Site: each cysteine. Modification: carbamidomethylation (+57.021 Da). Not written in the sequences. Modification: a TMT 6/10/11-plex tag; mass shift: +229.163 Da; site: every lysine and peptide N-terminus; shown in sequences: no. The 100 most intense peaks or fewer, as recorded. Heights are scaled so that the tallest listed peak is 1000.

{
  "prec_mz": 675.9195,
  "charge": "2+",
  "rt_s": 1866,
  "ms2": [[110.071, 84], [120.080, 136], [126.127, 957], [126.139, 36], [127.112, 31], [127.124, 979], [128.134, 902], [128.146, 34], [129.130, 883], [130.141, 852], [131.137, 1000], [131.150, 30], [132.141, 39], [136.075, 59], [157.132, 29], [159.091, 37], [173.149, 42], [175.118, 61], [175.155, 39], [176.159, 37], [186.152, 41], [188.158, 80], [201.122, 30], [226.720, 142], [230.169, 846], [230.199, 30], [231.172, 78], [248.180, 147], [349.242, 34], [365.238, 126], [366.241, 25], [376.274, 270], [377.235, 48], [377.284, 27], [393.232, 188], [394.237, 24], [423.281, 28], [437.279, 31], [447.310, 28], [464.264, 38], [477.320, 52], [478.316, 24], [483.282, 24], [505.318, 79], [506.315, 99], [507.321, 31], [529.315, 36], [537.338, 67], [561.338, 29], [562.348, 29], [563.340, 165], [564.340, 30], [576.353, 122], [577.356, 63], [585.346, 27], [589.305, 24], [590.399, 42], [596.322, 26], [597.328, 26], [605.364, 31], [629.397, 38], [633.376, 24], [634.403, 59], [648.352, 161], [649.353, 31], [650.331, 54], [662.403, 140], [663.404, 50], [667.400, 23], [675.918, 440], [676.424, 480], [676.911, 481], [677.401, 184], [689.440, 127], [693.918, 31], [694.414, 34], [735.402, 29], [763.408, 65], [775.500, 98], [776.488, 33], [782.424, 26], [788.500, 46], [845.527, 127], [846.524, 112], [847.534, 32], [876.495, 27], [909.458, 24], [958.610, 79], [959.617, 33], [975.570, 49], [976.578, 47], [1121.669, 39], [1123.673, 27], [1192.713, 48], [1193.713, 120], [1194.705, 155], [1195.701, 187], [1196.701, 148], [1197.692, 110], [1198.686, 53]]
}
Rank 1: YLGVLAEK
Conf.: almost certain, 99%
Not ruled out: none found
Chemical formula: C58[13C]8H109N11[15N]2O16; Theoretical neutral mass: 1349.8324 Da; Error: -5.9 ppm; Measured neutral mass: 1349.824 Da
Ion assignments:
126.127 reporter
127.124 reporter
128.134 reporter
129.130 reporter
130.141 reporter
131.137 reporter
131.150 reporter
132.141 reporter M+1
136.075 immonium Y
230.169 intact tag
231.172 intact tag M+1
365.238 a1
366.241 a1 M+1
376.274 y1
377.284 y1 M+1
393.232 b1
394.237 b1 M+1
478.316 a2
505.318 y2
506.315 b2
507.321 b2 M+1
563.340 b3
564.340 b3 M+1
576.353 y3
577.356 y3 M+1
634.403 a4
662.403 b4
663.404 b4 M+1
667.400 precursor-NH3 2+
675.918 precursor 2+
676.424 precursor 2+ M+1
689.440 y4
775.500 b5
788.500 y5
845.527 y6
846.524 y6 M+1
847.534 y6 M+2
958.610 y7
959.617 y7 M+1
975.570 b7
976.578 b7 M+1

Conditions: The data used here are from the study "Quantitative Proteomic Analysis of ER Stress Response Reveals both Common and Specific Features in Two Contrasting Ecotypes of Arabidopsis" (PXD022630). Derived from Arabidopsis thaliana. Proteins were digested with trypsin. MS instrument: Q Exactive | fragmentation: HCD.